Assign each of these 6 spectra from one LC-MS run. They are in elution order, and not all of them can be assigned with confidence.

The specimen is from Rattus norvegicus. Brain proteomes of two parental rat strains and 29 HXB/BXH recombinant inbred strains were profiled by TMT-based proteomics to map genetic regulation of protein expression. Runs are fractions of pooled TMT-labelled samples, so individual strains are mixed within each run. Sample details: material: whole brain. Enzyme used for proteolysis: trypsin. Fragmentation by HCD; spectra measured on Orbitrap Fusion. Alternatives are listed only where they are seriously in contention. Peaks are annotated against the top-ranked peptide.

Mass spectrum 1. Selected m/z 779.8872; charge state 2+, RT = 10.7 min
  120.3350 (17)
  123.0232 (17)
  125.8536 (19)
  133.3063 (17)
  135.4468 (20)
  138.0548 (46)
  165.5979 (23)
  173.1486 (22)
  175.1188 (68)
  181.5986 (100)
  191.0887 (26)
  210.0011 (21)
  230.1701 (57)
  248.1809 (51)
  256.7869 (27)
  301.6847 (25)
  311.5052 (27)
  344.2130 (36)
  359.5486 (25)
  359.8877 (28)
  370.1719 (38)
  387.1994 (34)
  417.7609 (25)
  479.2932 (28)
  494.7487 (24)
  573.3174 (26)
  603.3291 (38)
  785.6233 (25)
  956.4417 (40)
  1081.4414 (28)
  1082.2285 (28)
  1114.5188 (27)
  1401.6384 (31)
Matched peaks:
* 175.1188 = y(1) +R
* 387.1994 = y(3) +PD
* 956.4417 = y(8)
* 1114.5188 = y(10) +SA
* 344.2130 = b(1) +[TMT6plex]-N
* 603.3291 = b(4) +TSA
* 370.1719 = y(3)-NH3
* 230.1701 = tag ion
Top hit: [TMT6plex]-NTSAPSQQEPDR
Estimated confidence: 0.85
Not ruled out: none
Modifications: a TMT 6/10/11-plex tag on the N-terminus
Order not fixed by the main ion series: S3-A4, P5-E9, P10-D11

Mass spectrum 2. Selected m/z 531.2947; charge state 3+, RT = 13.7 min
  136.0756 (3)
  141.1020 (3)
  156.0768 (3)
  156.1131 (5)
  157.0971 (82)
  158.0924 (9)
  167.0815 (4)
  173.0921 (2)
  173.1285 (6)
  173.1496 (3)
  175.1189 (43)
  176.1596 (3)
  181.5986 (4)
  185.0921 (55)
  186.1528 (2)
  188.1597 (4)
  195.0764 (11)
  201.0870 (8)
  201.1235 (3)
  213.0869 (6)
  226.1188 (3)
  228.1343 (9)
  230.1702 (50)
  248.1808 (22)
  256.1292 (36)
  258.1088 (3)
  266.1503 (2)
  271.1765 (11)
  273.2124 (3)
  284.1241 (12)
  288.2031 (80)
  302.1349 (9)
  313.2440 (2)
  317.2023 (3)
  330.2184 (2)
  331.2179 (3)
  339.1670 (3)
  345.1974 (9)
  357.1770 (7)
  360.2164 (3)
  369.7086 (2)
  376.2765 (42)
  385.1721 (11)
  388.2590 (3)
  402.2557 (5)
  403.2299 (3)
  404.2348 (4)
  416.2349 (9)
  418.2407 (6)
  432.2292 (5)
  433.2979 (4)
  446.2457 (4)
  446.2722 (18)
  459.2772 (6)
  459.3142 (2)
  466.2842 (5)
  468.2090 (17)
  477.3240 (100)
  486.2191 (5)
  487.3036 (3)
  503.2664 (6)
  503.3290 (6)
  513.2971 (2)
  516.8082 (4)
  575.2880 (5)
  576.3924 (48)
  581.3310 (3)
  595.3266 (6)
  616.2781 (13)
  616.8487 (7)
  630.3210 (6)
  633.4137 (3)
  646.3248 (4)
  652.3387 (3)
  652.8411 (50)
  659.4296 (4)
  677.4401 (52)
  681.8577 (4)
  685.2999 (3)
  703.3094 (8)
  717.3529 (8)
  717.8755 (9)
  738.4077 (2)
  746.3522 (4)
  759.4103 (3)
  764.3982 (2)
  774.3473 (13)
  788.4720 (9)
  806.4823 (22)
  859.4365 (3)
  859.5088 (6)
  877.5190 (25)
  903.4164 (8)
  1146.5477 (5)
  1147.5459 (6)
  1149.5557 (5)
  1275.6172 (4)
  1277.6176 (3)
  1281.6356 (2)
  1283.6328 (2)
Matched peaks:
* 175.1189 = y(1) +R
* 288.2031 = y(2) +L
* 403.2299 = y(3) +D
* 317.2023 = b(1) +[TMT6plex]-S
* 446.2457 = b(2) +E
* 402.2557 = b(3)^2 +K[TMT6plex]
* 466.2842 = b(4)^2 +Q
* 595.3266 = b(6)^2 +EE
* 652.8411 = b(7)^2 +D
* 158.0924 = y(1)-NH3
* 271.1765 = y(2)-NH3
* 230.1702 = tag ion
Top hit: [TMT6plex]-SEK[TMT6plex]QEEDLR
Estimated confidence: 0.90
Not ruled out: none
Modifications: a TMT 6/10/11-plex tag on the N-terminus and a TMT 6/10/11-plex tag on K3
Order not fixed by the main ion series: none

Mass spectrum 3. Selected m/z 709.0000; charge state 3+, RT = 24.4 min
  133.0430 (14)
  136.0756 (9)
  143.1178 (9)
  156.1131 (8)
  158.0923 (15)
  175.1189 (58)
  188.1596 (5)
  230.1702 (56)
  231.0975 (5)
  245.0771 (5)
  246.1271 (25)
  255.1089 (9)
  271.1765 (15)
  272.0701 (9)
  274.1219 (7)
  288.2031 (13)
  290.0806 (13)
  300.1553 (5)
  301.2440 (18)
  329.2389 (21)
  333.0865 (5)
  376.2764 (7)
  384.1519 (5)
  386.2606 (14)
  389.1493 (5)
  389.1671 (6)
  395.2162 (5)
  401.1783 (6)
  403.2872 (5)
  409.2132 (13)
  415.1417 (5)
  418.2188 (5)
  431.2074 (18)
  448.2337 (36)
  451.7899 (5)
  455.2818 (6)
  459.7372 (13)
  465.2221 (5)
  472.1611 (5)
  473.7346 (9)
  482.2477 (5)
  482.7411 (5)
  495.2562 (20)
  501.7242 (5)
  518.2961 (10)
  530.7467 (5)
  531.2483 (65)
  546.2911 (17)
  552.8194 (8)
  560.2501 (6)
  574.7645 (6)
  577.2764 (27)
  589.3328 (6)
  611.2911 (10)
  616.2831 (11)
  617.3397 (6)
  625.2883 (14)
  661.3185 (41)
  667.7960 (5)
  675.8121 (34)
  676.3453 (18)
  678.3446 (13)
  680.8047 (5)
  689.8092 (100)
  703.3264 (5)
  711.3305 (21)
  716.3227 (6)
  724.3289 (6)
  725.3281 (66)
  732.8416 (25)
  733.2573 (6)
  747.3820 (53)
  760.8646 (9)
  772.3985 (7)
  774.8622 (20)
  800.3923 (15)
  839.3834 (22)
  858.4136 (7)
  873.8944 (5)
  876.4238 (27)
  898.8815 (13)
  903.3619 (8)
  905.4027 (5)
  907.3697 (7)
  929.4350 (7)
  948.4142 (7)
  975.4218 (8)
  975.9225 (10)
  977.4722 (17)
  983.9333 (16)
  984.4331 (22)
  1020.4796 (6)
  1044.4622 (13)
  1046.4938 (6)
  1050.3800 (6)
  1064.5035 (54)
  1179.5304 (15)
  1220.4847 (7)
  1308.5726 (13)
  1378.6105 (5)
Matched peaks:
* 175.1189 = y(1) +R
* 288.2031 = y(2) +L
* 448.2337 = y(3) +C[Carbamidomethyl]
* 577.2764 = y(4) +E
* 676.3453 = y(5) +V
* 747.3820 = y(6) +A
* 876.4238 = y(7) +E
* 977.4722 = y(8) +T
* 1064.5035 = y(9) +S
* 1179.5304 = y(10) +D
* 1308.5726 = y(11) +E
* 732.8416 = y(12)^2 +R
* 898.8815 = y(15)^2 +GC[Carbamidomethyl]D
* 329.2389 = b(1) +[TMT6plex]-V
* 386.2606 = b(2) +G
* 546.2911 = b(3) +C[Carbamidomethyl]
* 661.3185 = b(4) +D
* 409.2132 = b(5)^2 +R
* 473.7346 = b(6)^2 +E
* 531.2483 = b(7)^2 +D
* 574.7645 = b(8)^2 +S
* 625.2883 = b(9)^2 +T
* 1378.6105 = b(10) +E
* 689.8092 = b(10)^2
* 725.3281 = b(11)^2 +A
* 774.8622 = b(12)^2 +V
* 839.3834 = b(13)^2 +E
* 158.0923 = y(1)-NH3
* 271.1765 = y(2)-NH3
* 431.2074 = y(3)-NH3
* 560.2501 = y(4)-NH3
* 858.4136 = y(7)-H2O
* 1046.4938 = y(9)-H2O
* 724.3289 = y(12)-NH3^2
* 800.3923 = b(5)-NH3
* 929.4350 = b(6)-NH3
* 465.2221 = b(6)-NH3^2
* 1044.4622 = b(7)-NH3
* 616.2831 = b(9)-H2O^2
* 680.8047 = b(10)-H2O^2
* 716.3227 = b(11)-H2O^2
* 301.2440 = a(1)
* 518.2961 = a(3)
* 703.3264 = p-NH3^3
* 231.0975 = int. TE
* 245.0771 = int. ED
* 246.1271 = int. C[Carbamidomethyl]L-CO
* 272.0701 = int. EC[Carbamidomethyl]-H2O
* 274.1219 = int. C[Carbamidomethyl]L
* 290.0806 = int. EC[Carbamidomethyl]
* 300.1553 = int. EAV
* 333.0865 = int. GC[Carbamidomethyl]D
* 389.1493 = int. VEC[Carbamidomethyl]
* 389.1671 = int. STEA
* 401.1783 = int. DRE
* 133.0430 = imm C(cam)
* 230.1702 = tag ion
Top hit: [TMT6plex]-VGC[Carbamidomethyl]DREDSTEAVEC[Carbamidomethyl]LR
Estimated confidence: 0.99
Not ruled out: none
Modifications: a TMT 6/10/11-plex tag on the N-terminus, carbamidomethylation on C3 and carbamidomethylation on C14
Order not fixed by the main ion series: none

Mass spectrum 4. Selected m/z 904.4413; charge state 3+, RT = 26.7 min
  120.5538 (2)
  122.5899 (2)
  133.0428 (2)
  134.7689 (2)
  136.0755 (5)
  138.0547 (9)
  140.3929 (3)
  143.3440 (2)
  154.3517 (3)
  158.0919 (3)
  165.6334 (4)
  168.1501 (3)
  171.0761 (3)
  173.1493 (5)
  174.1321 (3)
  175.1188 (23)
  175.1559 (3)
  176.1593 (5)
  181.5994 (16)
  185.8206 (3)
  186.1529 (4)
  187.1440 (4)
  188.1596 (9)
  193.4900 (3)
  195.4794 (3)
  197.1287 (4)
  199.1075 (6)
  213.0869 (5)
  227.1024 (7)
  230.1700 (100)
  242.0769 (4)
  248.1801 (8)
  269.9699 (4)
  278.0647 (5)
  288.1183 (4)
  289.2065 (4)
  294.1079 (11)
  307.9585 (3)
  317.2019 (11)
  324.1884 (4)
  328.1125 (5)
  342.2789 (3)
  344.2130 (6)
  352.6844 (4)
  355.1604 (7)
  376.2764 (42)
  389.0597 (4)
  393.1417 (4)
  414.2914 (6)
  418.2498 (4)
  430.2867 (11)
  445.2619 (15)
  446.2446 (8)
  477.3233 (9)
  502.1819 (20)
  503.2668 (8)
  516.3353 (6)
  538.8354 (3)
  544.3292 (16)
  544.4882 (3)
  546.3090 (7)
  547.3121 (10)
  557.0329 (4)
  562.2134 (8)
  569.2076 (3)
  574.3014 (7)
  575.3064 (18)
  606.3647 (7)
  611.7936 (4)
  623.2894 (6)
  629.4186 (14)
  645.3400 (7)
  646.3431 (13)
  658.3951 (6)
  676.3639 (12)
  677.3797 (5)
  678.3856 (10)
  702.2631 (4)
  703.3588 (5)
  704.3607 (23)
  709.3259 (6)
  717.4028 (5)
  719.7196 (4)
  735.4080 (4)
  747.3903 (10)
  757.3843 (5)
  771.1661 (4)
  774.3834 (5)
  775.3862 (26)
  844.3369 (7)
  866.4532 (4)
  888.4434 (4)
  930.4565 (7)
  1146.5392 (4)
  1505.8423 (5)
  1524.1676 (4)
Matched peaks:
* 376.2764 = y(1) +K[TMT6plex]
* 477.3233 = y(2) +T
* 606.3647 = y(3) +E
* 735.4080 = y(4) +E
* 344.2130 = b(1) +[TMT6plex]-N
* 445.2619 = b(2) +T
* 544.3292 = b(3) +V
* 704.3607 = b(4) +C[Carbamidomethyl]
* 930.4565 = b(6) +PE
* 717.4028 = y(4)-H2O
* 516.3353 = a(3)
* 676.3639 = a(4)
* 355.1604 = int. PEQ
* 133.0428 = imm C(cam)
* 230.1700 = tag ion
Top hit: [TMT6plex]-NTVC[Carbamidomethyl]PEQSETLTGNSEEETK[TMT6plex]
Estimated confidence: 0.90
Not ruled out: none
Modifications: a TMT 6/10/11-plex tag on the N-terminus, carbamidomethylation on C4 and a TMT 6/10/11-plex tag on K20
Order not fixed by the main ion series: P5-E6, Q7-E16

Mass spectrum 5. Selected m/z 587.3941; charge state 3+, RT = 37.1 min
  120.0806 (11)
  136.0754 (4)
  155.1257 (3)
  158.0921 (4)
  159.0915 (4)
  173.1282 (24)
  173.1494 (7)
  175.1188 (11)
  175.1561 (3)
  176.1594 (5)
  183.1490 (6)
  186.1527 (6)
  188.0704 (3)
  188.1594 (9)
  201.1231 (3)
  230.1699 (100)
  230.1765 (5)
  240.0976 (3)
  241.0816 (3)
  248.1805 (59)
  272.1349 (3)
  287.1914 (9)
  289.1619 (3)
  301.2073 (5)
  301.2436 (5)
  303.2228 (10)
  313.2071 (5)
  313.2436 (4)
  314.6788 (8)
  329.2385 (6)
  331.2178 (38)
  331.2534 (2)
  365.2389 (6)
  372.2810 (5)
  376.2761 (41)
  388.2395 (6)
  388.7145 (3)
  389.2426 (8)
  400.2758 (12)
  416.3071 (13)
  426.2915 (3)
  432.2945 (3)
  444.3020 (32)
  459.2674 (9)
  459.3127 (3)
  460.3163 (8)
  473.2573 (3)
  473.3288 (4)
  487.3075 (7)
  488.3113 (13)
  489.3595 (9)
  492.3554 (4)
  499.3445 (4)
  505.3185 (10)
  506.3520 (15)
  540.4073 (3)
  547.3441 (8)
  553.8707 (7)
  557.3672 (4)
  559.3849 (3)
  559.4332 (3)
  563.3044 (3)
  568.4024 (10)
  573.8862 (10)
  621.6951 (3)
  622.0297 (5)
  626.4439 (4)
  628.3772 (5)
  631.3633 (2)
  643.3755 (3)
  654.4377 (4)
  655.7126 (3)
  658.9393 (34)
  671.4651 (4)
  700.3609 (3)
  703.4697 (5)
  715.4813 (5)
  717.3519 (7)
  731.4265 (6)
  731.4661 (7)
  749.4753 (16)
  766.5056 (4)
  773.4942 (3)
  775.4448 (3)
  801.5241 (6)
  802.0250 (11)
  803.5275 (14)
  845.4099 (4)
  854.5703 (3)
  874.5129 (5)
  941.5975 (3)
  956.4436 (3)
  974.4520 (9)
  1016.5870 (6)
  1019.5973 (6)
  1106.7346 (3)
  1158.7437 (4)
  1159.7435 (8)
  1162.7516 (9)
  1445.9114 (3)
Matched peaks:
* 376.2761 = y(1) +K[TMT6plex]
* 489.3595 = y(2) +L
* 749.4753 = y(4) +YP
* 1106.7346 = y(5) +K[TMT6plex]
* 553.8707 = y(5)^2
* 658.9393 = y(7)^2 +PI
* 715.4813 = y(8)^2 +I
* 331.2178 = b(1) +[TMT6plex]-T
* 444.3020 = b(2) +I
* 654.4377 = b(4) +PI
* 506.3520 = b(5)^2 +K[TMT6plex]
* 568.4024 = y(3)-H2O
* 731.4661 = y(4)-H2O
* 426.2915 = b(2)-H2O
* 303.2228 = a(1)
* 416.3071 = a(2)
* 626.4439 = a(4)
* 941.5975 = int. PIK[TMT6plex]YPL
* 136.0754 = imm Y
* 230.1699 = tag ion
Top hit: [TMT6plex]-TIPIK[TMT6plex]YPLK[TMT6plex]
Estimated confidence: 0.99
Not ruled out: none
Modifications: a TMT 6/10/11-plex tag on the N-terminus, a TMT 6/10/11-plex tag on K5 and a TMT 6/10/11-plex tag on K9
Order not fixed by the main ion series: P3-I4, Y6-P7

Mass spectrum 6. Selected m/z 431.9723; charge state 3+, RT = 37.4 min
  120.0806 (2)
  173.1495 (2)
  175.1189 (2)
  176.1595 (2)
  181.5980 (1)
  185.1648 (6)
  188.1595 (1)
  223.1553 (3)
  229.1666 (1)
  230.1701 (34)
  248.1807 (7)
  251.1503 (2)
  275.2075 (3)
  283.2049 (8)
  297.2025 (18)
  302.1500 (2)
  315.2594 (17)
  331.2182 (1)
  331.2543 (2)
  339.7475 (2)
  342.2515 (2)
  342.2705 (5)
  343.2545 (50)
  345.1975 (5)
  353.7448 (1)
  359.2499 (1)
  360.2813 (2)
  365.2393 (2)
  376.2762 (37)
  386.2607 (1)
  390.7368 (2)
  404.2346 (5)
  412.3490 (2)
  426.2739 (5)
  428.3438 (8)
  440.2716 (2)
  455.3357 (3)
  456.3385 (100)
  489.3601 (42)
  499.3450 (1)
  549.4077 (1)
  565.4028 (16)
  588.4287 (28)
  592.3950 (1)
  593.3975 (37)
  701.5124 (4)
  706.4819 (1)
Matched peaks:
* 376.2762 = y(1) +K[TMT6plex]
* 489.3601 = y(2) +I
* 588.4287 = y(3) +V
* 701.5124 = y(4) +I
* 343.2545 = b(1) +[TMT6plex]-I
* 456.3385 = b(2) +L
* 593.3975 = b(3) +H
* 297.2025 = b(3)^2
* 706.4819 = b(4) +I
* 353.7448 = b(4)^2
* 359.2499 = y(1)-NH3
* 315.2594 = a(1)
* 428.3438 = a(2)
* 565.4028 = a(3)
* 223.1553 = int. LH-CO
* 251.1503 = int. LH
* 230.1701 = tag ion
Top hit: [TMT6plex]-ILHIVIK[TMT6plex]
Estimated confidence: 0.55
Not ruled out: [TMT6plex]-ILHLVLK[TMT6plex] [0.15]; [TMT6plex]-LLHLVLK[TMT6plex] [0.15]
I/L variants: identical fragment masses.